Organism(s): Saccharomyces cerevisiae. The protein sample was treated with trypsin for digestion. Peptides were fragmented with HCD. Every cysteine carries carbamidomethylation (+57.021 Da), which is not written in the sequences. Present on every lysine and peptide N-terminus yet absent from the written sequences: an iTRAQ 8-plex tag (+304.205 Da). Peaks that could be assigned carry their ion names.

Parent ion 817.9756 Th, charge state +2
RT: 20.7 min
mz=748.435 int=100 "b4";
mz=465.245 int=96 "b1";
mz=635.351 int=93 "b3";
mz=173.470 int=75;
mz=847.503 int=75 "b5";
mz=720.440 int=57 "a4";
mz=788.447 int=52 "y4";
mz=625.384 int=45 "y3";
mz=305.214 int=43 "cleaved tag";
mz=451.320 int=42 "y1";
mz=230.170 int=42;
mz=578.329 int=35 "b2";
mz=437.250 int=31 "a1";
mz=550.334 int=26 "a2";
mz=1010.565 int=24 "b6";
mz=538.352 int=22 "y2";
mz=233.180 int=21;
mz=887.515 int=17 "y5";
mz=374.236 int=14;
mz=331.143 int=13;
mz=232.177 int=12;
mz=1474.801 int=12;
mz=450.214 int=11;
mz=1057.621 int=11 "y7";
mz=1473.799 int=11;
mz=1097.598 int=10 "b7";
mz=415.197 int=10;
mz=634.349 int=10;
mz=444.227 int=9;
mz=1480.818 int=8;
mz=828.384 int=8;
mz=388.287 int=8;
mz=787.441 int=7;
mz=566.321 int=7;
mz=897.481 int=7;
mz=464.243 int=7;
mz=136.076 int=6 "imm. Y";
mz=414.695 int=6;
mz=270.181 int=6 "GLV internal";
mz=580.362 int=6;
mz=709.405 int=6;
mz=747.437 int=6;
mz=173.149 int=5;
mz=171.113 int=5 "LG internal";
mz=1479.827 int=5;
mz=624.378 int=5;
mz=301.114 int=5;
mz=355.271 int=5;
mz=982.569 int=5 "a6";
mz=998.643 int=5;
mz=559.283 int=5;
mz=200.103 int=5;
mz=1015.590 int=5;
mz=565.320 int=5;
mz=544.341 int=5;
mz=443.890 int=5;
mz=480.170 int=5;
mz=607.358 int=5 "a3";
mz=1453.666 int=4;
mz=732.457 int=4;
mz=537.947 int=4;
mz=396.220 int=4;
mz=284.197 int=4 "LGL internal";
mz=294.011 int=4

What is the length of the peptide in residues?
The peptide has 9 residues.

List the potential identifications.
CLGLVYSSK - 99%